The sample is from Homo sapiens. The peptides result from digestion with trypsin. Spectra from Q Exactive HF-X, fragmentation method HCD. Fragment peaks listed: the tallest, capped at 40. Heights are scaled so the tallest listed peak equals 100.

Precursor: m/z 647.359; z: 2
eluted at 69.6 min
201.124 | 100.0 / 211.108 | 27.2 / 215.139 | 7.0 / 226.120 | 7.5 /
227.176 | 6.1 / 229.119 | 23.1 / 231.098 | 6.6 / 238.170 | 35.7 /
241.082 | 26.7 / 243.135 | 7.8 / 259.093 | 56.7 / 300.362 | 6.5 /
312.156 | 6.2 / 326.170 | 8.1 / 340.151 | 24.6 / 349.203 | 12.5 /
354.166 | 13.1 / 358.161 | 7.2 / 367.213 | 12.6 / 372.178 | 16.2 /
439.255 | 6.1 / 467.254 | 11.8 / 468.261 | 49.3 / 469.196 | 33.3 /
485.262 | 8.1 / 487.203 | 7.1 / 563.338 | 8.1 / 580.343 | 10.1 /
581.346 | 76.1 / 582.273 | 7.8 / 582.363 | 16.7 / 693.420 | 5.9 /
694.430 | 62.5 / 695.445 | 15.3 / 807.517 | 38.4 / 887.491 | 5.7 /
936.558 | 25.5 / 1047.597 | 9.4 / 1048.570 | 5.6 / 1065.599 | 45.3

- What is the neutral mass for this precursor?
  1292.703 Da [(m/z − 1.00728) × 2].

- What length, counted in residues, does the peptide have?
  A total of 11 residues.

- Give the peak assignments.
  201.124  a2
581.346  y5
694.430  y6
259.093  int(EE)
468.261  y4
1065.599  y9
807.517  y7
238.170  y2
469.196  b4-H2O
211.108  b2-H2O
241.082  int(EE-H2O)
936.558  y8
340.151  b3-H2O
229.119  b2
372.178  int(EEL)
354.166  int(EEL-H2O)
367.213  y3
349.203  y3-H2O
1047.597  y9-H2O
485.262  int(EELI)
563.338  y5-H2O
243.135  int(EL)
582.273  b5-H2O
358.161  b3
487.203  b4
215.139  int(LT)
231.098  int(TE)
227.176  int(LI)
1048.570  y9-NH3

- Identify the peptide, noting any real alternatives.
  EVEELILTESK(+4)
P(correct): 0.99

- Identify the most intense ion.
  Assignment for m/z 201.124: a2, i.e. the first 2 residues (EV), charge 1+, minus CO.

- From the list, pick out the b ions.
  b2, b3 and b4.

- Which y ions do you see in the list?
  y2, y3, y4, y5, y6, y7, y8 and y9.